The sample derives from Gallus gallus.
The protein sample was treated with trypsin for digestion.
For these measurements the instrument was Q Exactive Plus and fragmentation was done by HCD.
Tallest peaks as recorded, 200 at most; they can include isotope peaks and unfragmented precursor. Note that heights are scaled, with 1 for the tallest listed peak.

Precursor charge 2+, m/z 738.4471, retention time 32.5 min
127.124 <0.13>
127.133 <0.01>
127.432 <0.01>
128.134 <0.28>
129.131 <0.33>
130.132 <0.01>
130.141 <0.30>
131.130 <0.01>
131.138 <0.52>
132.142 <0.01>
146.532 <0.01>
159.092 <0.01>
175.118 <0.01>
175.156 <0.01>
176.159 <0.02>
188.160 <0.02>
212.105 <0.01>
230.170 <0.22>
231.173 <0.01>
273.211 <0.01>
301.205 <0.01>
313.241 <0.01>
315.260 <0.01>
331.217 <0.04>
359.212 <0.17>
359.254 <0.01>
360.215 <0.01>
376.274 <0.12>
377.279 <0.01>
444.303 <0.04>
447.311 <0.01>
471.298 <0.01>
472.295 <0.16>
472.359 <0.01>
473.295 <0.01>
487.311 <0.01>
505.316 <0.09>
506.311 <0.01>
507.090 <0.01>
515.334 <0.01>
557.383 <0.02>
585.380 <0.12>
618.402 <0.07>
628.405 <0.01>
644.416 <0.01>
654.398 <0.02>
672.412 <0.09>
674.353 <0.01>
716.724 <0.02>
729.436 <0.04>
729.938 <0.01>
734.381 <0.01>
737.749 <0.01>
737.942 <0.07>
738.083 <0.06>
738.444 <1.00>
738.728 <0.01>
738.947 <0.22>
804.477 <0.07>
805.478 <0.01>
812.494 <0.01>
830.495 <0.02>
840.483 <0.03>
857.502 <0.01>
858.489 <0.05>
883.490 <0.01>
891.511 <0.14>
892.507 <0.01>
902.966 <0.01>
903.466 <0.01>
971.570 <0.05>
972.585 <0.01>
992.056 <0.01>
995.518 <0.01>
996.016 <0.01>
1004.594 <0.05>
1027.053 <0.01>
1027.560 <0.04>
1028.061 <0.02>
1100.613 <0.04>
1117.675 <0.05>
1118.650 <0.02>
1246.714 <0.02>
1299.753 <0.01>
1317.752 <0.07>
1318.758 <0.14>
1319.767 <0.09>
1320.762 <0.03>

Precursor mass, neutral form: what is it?
1474.880 Da, obtained as 2 × (m/z − 1.00728).

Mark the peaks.
reporter ion 127.124, reporter ion 127.133, reporter ion 128.134, reporter ion 129.131, reporter ion 130.132, reporter ion 130.141, reporter ion 131.130, reporter ion 131.138, reporter ion isotope 132.142, immonium W 159.092, tag ion 230.170, tag ion isotope 231.173, a1+ 331.217, b1+ 359.212, b1+ isotope 360.215, y1+ 376.274, y1+ isotope 377.279, a2+ 444.303, b2+ 472.295, b2+ isotope 473.295, y2-H2O+ 487.311, y2+ 505.316, a3+ 557.383, b3+ 585.380, y3+ 618.402, a4+ 644.416, b4-H2O+ 654.398, b4+ 672.412, precursor-H2O++ 729.436, precursor-H2O++ isotope 729.938, precursor++ 738.444, precursor++ isotope 738.947, y4+ 804.477, y4+ isotope 805.478, a5+ 830.495, b5-H2O+ 840.483, b5+ 858.489, y5+ 891.511, y5+ isotope 892.507, b6+ 971.570, y6+ 1004.594, b7+ 1100.613, y7+ 1117.675

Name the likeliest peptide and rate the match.
(+229.16)-ELLSWIEK(+229.16)
Posterior probability: 99%

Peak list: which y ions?
y1, y2, y3, y4, y5, y6 and y7.